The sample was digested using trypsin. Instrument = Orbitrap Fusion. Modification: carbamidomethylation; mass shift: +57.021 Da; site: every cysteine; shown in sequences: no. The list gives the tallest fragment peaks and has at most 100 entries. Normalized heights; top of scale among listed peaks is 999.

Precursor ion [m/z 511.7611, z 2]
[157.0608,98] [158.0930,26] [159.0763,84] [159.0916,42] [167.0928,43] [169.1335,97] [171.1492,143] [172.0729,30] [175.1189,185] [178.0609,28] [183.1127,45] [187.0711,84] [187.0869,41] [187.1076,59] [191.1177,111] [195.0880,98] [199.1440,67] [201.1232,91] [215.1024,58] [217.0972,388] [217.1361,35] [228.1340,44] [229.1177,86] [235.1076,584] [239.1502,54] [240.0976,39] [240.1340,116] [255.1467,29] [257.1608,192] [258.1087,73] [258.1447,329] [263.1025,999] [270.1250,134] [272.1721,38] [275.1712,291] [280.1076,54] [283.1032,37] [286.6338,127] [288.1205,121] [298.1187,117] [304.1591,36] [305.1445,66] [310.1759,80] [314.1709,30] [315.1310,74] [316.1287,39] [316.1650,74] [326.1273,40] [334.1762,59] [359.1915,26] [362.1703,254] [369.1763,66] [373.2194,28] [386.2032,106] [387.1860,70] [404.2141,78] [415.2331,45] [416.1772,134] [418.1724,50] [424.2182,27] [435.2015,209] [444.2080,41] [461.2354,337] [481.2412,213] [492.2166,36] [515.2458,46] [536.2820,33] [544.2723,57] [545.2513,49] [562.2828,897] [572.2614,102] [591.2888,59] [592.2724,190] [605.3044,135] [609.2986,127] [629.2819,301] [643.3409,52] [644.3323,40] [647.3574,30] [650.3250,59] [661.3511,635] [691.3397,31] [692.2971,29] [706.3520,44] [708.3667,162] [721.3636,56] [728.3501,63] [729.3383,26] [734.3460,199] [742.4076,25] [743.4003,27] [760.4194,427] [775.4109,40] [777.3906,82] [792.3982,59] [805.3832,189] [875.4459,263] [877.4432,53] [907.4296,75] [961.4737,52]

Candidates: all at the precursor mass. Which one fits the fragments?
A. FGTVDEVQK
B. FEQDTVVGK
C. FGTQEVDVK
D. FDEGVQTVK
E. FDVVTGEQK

(E)

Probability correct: 99%
Peak assignments: 263.10 b(2) | 562.28 b(5) | 661.35 y(6) | 235.11 a(2) | 760.42 y(7) | 461.24 b(4) | 258.14 y(2)-NH3 | 275.17 y(2) | 875.45 y(8) | 362.17 b(3) | 257.16 y(2)-H2O | 171.15 int(VV-CO) | 416.18 int(TGEQ) | 288.12 int(TGE) | 386.20 y(3)-H2O | 201.12 int(VT) | 187.07 int(GE) | 159.08 int(TG) | 404.21 y(3) | 315.13 int(GEQ) | 258.11 int(EQ) | 387.19 y(3)-NH3 | 199.14 int(VV) | 334.18 a(3) | 187.11 int(DV-CO) | 215.10 int(DV) | 544.27 b(5)-H2O | 643.34 y(6)-H2O | 545.25 y(5)-NH3 | 183.11 int(VT-H2O) | 444.21 y(4)-NH3 | 240.10 int(EQ-H2O) | 314.17 int(DVV) | 743.40 y(7)-NH3 | 742.41 y(7)-H2O
Probably mixed in: LGRYDEAVGHMER [z=3] - 175.12 y(1) | 304.16 y(2) | 435.20 y(3) | 572.26 y(4) | 605.30 b(5) | 629.28 y(5) | 728.35 y(6) | 734.35 b(6) | 805.38 b(7) | 961.47 b(9)